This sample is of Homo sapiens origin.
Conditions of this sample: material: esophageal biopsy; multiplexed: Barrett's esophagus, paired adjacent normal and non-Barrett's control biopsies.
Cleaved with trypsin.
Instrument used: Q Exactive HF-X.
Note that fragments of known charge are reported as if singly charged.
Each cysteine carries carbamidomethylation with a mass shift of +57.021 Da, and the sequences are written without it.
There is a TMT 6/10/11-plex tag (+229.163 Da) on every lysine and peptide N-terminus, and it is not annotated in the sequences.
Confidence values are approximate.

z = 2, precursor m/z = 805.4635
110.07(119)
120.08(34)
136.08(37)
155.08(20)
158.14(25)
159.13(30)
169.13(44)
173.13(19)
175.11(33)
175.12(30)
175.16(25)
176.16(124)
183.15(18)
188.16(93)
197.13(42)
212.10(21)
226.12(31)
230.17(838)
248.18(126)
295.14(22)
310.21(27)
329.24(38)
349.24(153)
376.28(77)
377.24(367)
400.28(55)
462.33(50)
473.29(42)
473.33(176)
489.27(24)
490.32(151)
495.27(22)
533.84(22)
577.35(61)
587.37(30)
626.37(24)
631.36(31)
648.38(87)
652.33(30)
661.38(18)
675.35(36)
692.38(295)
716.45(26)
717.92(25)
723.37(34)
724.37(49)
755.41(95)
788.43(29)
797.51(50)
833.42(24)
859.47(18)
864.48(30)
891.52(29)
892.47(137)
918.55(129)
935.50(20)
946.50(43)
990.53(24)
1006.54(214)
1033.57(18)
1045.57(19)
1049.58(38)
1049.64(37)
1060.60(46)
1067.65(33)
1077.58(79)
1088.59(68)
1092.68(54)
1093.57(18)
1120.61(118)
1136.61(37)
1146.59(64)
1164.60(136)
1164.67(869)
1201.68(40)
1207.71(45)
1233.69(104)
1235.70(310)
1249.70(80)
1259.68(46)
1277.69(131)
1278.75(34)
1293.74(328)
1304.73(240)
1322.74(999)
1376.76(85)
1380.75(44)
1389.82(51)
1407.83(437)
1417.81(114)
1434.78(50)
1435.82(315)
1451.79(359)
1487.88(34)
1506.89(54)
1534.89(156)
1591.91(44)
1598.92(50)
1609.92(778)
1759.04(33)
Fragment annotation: 175.11 y2; 918.55 y7; 1033.57 y8; 1120.61 y9; 1233.69 y10; 377.24 b1; 490.32 b2; 577.35 b3; 692.38 b4; 1049.64 b5; 1164.67 b6; 1235.70 b7; 1322.74 b8; 1435.82 b9; 1534.89 b10; 1304.73 b8-H2O; 1417.81 b9-H2O; 349.24 a1; 462.33 a2; 1207.71 a7; 1407.83 a9; 1506.89 a10; 1609.92 parent; 473.29 int. DK; 631.36 int. KDAS; 675.35 int. SDKD; 120.08 immonium F; 230.17 whole tag
Peptide: FISDKDASIVG
Match probability: 0.99
Alternatives: none in contention
Matched intensity: 61%
Bond coverage: 10 of 10
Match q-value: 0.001
Protein's organism: Homo sapiens
Measured neutral mass: 1608.912 Da
Specificity: one end was not made by the enzyme
Order taken from the database: none